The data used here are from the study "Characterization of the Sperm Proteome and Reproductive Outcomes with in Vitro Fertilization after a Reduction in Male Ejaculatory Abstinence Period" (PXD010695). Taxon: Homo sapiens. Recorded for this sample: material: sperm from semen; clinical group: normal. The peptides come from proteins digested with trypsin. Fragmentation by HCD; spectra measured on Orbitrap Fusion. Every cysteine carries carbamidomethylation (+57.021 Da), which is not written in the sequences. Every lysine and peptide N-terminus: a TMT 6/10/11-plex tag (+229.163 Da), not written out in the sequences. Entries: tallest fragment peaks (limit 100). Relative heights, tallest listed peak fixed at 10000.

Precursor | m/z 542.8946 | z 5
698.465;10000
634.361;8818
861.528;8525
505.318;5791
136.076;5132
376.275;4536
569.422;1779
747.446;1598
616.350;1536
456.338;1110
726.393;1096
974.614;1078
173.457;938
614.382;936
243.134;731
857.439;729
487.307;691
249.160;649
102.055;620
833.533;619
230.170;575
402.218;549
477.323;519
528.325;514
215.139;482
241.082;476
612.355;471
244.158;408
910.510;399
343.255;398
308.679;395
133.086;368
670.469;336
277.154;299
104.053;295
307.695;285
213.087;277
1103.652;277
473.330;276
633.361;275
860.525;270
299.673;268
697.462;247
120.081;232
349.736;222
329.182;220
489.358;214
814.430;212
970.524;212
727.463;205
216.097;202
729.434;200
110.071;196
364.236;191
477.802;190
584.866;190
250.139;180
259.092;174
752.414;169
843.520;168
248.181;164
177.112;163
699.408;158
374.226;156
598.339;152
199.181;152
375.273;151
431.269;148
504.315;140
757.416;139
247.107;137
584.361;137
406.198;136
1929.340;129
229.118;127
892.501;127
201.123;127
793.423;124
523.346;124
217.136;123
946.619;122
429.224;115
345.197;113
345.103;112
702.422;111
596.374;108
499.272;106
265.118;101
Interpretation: DGPLNMILDDGGDLTNLIHTK
Certainty: secure
Alternatives: -
Mods: only the fixed ones
Formula: C112[13C]8H198N28[15N]2O38S
Intensity explained: 17%
Protein match: Adenosylhomocysteinase (AHCY, P23526)
Residues: 122-142
Protein's organism: Homo sapiens
Measured neutral mass: 2709.437 Da
Stretches of unproven order: G11-D13, N16-L17
Peak assignments:
376.275 → y1
726.393 → b5
614.382 → y3
857.439 → b6
230.170 → whole tag
402.218 → b2
477.323 → y2
528.325 → y7++
612.355 → b4
104.053 → immonium M
307.695 → y3++
814.430 → y13++
970.524 → b7
727.463 → y4
110.071 → immonium H
364.236 → y4++
477.802 → y6++
584.866 → y8++
699.408 → y11++
374.226 → a2
584.361 → a4
345.197 → b1
596.374 → y3-H2O
499.272 → b3